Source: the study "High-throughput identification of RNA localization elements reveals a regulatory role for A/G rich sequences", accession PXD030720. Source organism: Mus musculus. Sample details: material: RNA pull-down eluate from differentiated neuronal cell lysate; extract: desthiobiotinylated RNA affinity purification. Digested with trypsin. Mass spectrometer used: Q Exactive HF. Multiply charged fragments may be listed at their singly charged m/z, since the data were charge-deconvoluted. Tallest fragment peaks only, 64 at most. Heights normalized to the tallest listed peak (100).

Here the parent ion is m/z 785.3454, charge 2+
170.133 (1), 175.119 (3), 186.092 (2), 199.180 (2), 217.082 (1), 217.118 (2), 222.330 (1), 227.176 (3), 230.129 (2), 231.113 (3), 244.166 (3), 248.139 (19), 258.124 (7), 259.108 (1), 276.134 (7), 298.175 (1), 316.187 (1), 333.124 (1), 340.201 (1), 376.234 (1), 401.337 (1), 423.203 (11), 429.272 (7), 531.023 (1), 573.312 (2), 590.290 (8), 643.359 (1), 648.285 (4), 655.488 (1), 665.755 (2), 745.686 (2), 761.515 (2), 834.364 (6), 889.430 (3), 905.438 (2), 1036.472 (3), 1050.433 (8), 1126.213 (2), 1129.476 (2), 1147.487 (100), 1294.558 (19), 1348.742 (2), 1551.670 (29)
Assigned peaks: 175.119 y1, 590.290 y6, 834.364 y8, 1050.433 y10, 1147.487 y11, 1294.558 y12, 276.134 b2, 423.203 b3, 1129.476 y11-H2O, 258.124 b2-H2O, 259.108 b2-NH3, 248.139 a2, 217.082 int(TD)
Peptide: QFFPTDEDESGAAR
Conf.: 0.90
Precursor error: +1.2 ppm | Intensity explained: 68% | Cleavages seen: 6 of 13 | Neutral mass: 1568.676 Da | Order taken from the database: Q1-F2, T5-D6, E7-D8, E9-A13